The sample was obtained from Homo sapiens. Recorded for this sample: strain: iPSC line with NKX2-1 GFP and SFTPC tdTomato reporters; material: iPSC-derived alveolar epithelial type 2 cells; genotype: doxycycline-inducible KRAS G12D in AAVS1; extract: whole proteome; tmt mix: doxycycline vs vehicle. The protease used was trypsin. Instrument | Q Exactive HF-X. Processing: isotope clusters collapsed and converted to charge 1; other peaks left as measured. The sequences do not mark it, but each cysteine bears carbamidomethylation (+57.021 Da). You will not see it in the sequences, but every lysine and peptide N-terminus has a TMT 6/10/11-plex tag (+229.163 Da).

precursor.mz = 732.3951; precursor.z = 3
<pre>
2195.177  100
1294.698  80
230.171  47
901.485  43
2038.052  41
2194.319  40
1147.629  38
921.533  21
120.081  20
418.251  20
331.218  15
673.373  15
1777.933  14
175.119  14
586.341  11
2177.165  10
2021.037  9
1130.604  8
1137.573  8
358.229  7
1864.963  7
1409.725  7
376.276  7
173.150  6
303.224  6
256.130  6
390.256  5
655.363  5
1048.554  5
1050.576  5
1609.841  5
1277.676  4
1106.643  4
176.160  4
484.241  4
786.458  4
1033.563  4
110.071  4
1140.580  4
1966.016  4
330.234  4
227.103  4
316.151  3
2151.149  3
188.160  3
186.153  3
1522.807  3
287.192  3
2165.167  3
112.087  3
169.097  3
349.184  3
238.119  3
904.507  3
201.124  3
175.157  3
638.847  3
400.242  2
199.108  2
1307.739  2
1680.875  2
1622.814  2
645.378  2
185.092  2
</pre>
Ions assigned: 175.119 y1 +R, 349.184 y3 +SS, 921.533 y6 +SQK, 1050.576 y7 +E, 1147.629 y8 +P, 1294.698 y9 +F, 1409.725 y10 +D, 1522.807 y11 +L, 1609.841 y12 +S, 1680.875 y13 +A, 1777.933 y14 +P, 1864.963 y15 +S, 331.218 b1 +T, 418.251 b2 +S, 586.341 b4 +PA, 673.373 b5 +S, 786.458 b6 +L, 901.485 b7 +D, 1048.554 b8 +F, 904.507 y6-NH3, 1130.604 y8-NH3, 1277.676 y9-NH3, 638.847 y9-H2O++, 400.242 b2-H2O, 655.363 b5-H2O, 303.224 a1, 390.256 a2, 645.378 a5, 2195.177 precursor, 169.097 internal PA, 185.092 internal SP, 199.108 internal PE-CO, 201.124 internal SL, 227.103 internal PE, 238.119 internal SPA-H2O, 256.130 internal SPA, 316.151 internal SLD, 484.241 internal PASLD, 112.087 immonium R-NH3, 120.081 immonium F, 230.171 intact tag
Matches: {"TSPASLDFPESQKSSR": "99%"}
Chemical formula: C89[13C]8H157N23[15N]2O32
Calculated mass: 2194.1636 Da
Mass error: -0.0 ppm
Share of listed intensity explained: 76%
Cleavages seen: 12 of 15
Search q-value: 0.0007
Precursor neutral mass: 2194.163 Da